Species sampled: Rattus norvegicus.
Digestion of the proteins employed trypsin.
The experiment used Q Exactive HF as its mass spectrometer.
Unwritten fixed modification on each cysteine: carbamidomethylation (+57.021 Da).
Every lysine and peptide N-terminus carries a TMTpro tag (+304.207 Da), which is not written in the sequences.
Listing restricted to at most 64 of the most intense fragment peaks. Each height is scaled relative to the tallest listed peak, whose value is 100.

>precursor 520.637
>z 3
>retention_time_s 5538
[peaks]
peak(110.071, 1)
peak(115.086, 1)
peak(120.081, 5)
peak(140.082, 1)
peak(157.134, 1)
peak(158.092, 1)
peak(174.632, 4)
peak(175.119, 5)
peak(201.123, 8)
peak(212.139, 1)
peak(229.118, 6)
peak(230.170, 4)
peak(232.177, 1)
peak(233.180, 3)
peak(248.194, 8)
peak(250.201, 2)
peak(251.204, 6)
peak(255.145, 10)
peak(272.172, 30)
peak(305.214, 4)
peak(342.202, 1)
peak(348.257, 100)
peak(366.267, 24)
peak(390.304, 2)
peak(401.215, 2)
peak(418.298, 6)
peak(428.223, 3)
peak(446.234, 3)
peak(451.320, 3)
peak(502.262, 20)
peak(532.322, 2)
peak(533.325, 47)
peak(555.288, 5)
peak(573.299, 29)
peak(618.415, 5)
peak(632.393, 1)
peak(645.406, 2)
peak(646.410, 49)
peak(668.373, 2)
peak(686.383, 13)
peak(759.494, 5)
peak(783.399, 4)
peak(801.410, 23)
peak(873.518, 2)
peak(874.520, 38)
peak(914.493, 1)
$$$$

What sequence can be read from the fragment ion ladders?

Neutral mass 1558.889 Da (precursor m/z 520.637, 3+).

y ions: C-terminus first, starting mass water plus a proton (19.018):
y1 175.119: +156.101 = R
y2 272.172: +97.053 = P
y3 401.215: +129.043 = E
y4 502.262: +101.047 = T
y5 573.299: +71.037 = A
y6 686.383: +113.084 = L/I
y7 801.410: +115.027 = D
y8 914.493: +113.083 = L/I
Last y -> MH+ (whole peptide): 645.40 = unidentified residues

b ions in order from the N-terminus, measured from a proton (1.007):
b1 418.298: +417.291 = L/I with the terminal +304.21
b2 533.325: +115.027 = D
b3 646.410: +113.085 = L/I
b4 759.494: +113.084 = L/I
b5 874.520: +115.026 = D

Matched peptide: LDLLDLATEPR. Calculated mass: 1558.889 Da. The masses do not tell L from I, so that choice is not read from the ladders.

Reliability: 99%
Peaks accounted for:
b3	646.410
b2	533.325
b5	874.520
y2	272.172
y5	573.299
y7	801.410
y4	502.262
y6	686.383
y2-NH3	255.145
int. DL-CO	201.123
int. DL	229.118
b1	418.298
y5-H2O	555.288
b4	759.494
y1	175.119
a3	618.415
y7-H2O	783.399
cleaved tag	305.214
y6-H2O	668.373
y3	401.215
a1	390.304
y1-NH3	158.092
y8	914.493
int. DLL	342.202